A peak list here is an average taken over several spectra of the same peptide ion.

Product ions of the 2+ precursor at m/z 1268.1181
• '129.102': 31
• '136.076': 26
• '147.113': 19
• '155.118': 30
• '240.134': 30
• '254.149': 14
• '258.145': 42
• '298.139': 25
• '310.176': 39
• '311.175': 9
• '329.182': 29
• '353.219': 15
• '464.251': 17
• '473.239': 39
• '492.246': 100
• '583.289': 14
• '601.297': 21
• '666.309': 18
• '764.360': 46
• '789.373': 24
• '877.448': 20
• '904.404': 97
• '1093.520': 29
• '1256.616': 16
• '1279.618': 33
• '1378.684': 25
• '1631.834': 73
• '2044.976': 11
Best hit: KEYAPAEDPGVVSVSEIYQYYK
Match probability: 98%
PTMs: none; Calculated mass: 2534.2217 Da; Matched intensity: 91%; Bond coverage: 13 of 21; Stretches of unproven order: K1-E2, Y3-A4, P5-E7, P9-V11, S13-V14, S15-E16
Marked peaks:
y(1)-H2O 129.102
Y immonium 136.076
y(1) 147.113
b(2)-H2O 240.134
int. PGV 254.149
b(2) 258.145
int. PAE 298.139
y(2) 310.176
y(2) iso1 311.175
int. PGVV 353.219
a(4) 464.251
y(3) 473.239
b(4) 492.246
y(4)-H2O 583.289
y(4) 601.297
y(5) 764.360
b(7) 789.373
y(6) 877.448
b(8) 904.404
y(8) 1093.520
b(12) 1256.616
y(10) 1279.618
y(11) 1378.684
y(14) 1631.834
b(19)-H2O 2044.976

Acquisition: Biological source: Escherichia coli. Ion dissociation was performed by HCD.